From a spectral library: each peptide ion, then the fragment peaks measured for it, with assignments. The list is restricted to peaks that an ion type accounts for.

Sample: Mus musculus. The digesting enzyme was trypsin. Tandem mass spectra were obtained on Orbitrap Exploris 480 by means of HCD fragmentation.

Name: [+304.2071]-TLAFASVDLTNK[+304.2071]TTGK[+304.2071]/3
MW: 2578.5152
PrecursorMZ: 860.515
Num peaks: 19
120.0813 24 F immonium
305.2146 95 intact tag
406.2626 78 b1
451.3207 60 y1
508.3427 58 y2
519.3473 65 b2
590.3849 100 b3
609.3906 47 y3
628.8970 16 y6^2+
709.4606 18 a4
710.4382 51 y4
735.9633 30 y8^2+
737.4547 77 b4
808.4910 48 b5
877.5162 19 b6-H2O
895.5231 32 b6
976.5812 17 b7-H2O
995.5804 19 y13^2+
1109.6199 56 b8
Reliability: very high, 99%

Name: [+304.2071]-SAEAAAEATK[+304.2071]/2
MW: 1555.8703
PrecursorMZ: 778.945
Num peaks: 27
272.1247 9 AEA internal
305.2144 35 intact tag
364.2517 10 a1
392.2467 46 b1
435.2894 13 a2
451.3208 71 y1
463.2844 33 b2
552.3696 59 y2
564.3328 19 a3
592.3282 89 b3
623.4068 64 y3
635.3709 16 a4
663.3661 89 b4
706.4073 13 a5
734.4034 100 b5
734.4395 8 y4-H2O
752.4501 40 y4
805.4406 70 b6
823.4878 45 y5
894.5242 28 y6
906.4896 10 a7
934.4833 97 b7
965.5632 30 y7
1005.5208 45 b8
1094.6050 10 y8
1106.5690 24 b9
1165.6409 13 y9
Reliability: very high, 99%

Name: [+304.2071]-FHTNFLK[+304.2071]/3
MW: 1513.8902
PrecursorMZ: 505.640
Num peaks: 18
110.0718 100 H immonium
120.0813 24 F immonium
216.0983 12 TN internal
295.1748 24 b2^2+
305.2143 20 intact tag
336.6936 32 b3-H2O^2+
345.6989 16 b3^2+
393.7153 23 b4-H2O^2+
402.7209 20 b4^2+
424.2883 20 a1
451.3206 57 y1
452.2836 81 b1
476.2548 4 b5^2+
561.3481 12 a2
564.4058 27 y2
589.3440 17 b2
711.4753 9 y3
825.5187 5 y4
Reliability: very high, 99%